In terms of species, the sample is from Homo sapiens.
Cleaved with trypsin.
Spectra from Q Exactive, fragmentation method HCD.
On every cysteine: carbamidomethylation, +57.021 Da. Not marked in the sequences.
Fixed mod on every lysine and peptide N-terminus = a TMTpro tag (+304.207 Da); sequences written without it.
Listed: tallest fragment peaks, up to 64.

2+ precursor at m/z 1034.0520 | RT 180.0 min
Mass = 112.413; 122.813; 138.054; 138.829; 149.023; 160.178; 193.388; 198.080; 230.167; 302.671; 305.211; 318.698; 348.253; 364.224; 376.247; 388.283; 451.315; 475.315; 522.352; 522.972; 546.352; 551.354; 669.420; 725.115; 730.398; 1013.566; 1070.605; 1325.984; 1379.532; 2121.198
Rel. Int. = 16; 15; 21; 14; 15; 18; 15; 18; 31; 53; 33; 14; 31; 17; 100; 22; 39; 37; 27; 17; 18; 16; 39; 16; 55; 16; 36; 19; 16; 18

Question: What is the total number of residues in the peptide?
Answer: It contains 13 residues.

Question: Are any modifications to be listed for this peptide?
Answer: Yes. Mods: phosphorylation on S4.

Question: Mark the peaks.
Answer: 451.32 (y1+), 522.35 (y2+), 669.42 (y3+), 1013.57 (y6+), 376.25 (b1+), 475.32 (b2+), 546.35 (b3+), 730.40 (b5-H3PO4+), 1070.61 (b8-H3PO4+), 348.25 (a1+), 305.21 (cleaved tag)

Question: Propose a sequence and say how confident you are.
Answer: AVAS[Phospho]DILNMVFAK
How sure: 0.99
Competing matches: none

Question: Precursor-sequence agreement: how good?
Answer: From the calculated m/z, 1034.0639, an error of -11.5 ppm follows.

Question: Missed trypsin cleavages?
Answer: No missed cleavages.

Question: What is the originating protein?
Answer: Fibrous sheath-interacting protein 2 (FSIP2, Q5CZC0), residues 1580 to 1592.